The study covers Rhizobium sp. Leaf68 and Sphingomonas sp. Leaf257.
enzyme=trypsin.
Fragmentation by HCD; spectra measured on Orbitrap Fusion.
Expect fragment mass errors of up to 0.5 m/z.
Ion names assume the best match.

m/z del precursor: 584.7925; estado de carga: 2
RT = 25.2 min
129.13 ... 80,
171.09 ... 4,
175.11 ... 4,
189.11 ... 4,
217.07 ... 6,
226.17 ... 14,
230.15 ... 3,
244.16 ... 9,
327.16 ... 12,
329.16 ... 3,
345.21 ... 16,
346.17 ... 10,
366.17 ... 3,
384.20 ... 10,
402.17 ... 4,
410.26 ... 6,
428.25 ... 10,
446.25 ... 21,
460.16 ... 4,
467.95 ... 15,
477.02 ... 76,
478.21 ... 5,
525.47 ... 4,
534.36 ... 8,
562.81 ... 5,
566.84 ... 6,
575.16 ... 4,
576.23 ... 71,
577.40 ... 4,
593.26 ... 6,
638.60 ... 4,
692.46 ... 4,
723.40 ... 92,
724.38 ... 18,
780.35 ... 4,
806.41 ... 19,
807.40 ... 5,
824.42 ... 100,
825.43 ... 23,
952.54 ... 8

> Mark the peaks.
175.11,y1
189.11,a2
217.07,b2
327.16,b3-H2O
329.16,y3-NH3
345.21,b3
346.17,y3
428.25,b4-H2O
446.25,b4
460.16,y4-NH3
467.95,y8-H2O^2
477.02,y8^2
534.36,y9^2
593.26,b5
692.46,b6
723.40,y6
724.38,y6+i
806.41,b7-NH3 or y7-H2O
824.42,y7
825.43,y7+i
952.54,y8

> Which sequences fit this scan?
TDKTFVMNGR (prob. 99%)

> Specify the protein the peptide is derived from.
TonB-dependent receptor (NS319_14450, A0A147HTX6, Sphingomonas sanguinis), residues 736 to 745 (not unique: other genes encoding it, 2).